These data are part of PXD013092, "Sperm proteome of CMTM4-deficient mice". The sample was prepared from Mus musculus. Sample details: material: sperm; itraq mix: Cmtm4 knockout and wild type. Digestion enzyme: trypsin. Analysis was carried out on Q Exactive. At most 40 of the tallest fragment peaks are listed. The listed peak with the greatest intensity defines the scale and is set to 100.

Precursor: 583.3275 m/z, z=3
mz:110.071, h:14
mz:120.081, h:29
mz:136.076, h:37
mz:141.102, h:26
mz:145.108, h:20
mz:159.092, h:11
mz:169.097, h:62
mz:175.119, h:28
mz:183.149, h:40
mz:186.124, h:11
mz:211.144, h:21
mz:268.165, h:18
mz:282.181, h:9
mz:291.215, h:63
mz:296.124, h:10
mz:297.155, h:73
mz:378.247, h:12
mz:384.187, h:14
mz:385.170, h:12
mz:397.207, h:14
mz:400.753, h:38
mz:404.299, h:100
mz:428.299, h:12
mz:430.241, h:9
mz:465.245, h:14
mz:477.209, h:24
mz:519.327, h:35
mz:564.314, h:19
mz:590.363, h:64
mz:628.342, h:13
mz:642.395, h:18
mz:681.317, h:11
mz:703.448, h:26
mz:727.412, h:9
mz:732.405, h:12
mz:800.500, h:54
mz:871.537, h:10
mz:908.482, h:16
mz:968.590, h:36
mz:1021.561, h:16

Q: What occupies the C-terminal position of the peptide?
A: Residue: lysine (K).

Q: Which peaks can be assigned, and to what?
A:
291.215 → y1 +K(+144.10)
404.299 → y2 +L
519.327 → y3 +D
590.363 → y4 +A
703.448 → y5 +L
800.500 → y6 +P
400.753 → y6 2+
871.537 → y7 +A
968.590 → y8 +P
385.170 → b4
681.317 → b7 +QPA
296.124 → b3-H2O
141.102 → internal PA-CO
169.097 → internal PA
183.149 → internal PL-CO
211.144 → internal PL
268.165 → internal PAV
282.181 → internal APL
297.155 → internal PAQ
384.187 → internal SPAQ
397.207 → internal PLAD
465.245 → internal PAQPA
564.314 → internal PAQPAV
145.108 → tag ion

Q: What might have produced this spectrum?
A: (+42.01)-SSPAQPAVPAPLADLK(+144.10), 0.99

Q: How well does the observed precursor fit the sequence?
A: Error -1.8 ppm vs. calculated m/z 583.3285.

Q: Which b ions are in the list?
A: b4 and b7.

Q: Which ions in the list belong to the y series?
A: y1, y2, y3, y4, y5, y6, y7 and y8.